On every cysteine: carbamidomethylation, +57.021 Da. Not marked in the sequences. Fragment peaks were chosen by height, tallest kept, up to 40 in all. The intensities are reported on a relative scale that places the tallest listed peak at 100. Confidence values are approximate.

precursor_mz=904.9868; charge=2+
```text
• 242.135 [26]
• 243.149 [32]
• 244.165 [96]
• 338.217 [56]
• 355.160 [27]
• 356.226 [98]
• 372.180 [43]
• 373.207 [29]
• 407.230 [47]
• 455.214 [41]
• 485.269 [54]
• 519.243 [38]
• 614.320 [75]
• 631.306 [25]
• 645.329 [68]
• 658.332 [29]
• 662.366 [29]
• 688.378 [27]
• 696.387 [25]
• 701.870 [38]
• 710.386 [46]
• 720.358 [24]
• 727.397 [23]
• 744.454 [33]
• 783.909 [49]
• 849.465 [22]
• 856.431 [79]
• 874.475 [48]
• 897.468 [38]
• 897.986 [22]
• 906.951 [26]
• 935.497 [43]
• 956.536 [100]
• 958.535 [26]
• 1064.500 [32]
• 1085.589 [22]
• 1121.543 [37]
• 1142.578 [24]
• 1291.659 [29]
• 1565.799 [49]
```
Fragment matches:
244.17 y2 +PK
407.23 y3 +Y
874.48 y7
710.39 y11²⁺
519.24 b4
935.50 b7 +IFR
645.33 b10²⁺ +PQE
701.87 b11²⁺ +L
1565.80 b12 +Y
243.15 b2-H2O
614.32 b5-H2O
355.16 internal PQE
631.31 internal PQELY
Candidate: FLEEIFRPQELYPK
Certainty: 0.80
Alternative assignments: FIEELFRPQELYPK (prob. 0.10)
I/L variants: identical fragment masses.
Measured neutral mass: 1807.959 Da

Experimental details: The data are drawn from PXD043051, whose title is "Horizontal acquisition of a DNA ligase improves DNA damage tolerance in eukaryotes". The sample material stems from Adineta vaga. Proteolysis was carried out with trypsin. For these measurements the instrument was timsTOF Pro.